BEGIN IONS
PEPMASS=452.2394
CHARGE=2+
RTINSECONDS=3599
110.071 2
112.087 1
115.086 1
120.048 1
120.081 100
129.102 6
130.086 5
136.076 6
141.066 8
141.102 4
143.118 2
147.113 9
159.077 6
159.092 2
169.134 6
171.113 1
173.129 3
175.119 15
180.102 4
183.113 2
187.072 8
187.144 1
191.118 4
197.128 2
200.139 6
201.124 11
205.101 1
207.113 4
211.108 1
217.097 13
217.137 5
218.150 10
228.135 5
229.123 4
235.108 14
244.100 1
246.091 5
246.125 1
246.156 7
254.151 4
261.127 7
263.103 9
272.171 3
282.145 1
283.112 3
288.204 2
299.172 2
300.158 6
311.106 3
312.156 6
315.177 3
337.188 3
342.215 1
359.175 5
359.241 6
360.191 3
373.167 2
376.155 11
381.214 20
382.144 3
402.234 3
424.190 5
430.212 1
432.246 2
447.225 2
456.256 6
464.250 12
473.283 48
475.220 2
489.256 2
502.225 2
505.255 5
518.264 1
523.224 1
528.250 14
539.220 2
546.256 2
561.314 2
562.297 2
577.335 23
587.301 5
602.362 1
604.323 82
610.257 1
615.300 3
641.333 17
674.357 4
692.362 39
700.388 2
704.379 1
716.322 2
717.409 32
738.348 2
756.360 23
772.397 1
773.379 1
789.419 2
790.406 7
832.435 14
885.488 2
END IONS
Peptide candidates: {"ADLMNIAR": "99%"}
Elemental formula: C37H66N12O12S
Monoisotopic mass: 902.4644 Da
Precursor mass error: -0.2 ppm
Bonds covered: 7 of 7
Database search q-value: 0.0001
Source protein: T-complex protein 1 subunit beta (g.11956, A0A1B6GB87)
Position in protein: 156-163
Observed mass: 902.464 Da
Fragment ions: 112.09 imm. R-NH3, 159.08 a2, 175.12 y1, 187.07 b2, 246.16 y2, 282.15 b3-H2O, 299.17 int. NIA, 300.16 b3, 342.22 y3-NH3, 359.18 int. LMN, 359.24 y3, 430.21 int. MNIA, 456.26 y4-NH3, 473.28 y4, 587.30 y5-NH3, 604.32 y5, 700.39 y6-NH3, 717.41 y6, 832.44 y7

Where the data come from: Conditions of this sample: organism: Cuerna striata; material: spermatostyles (pooled from several males); extract: SDS-PAGE gel slice, in-gel tryptic digest; fraction: gel slice 3. Proteolysis: trypsin. Instrument = Orbitrap Fusion Lumos.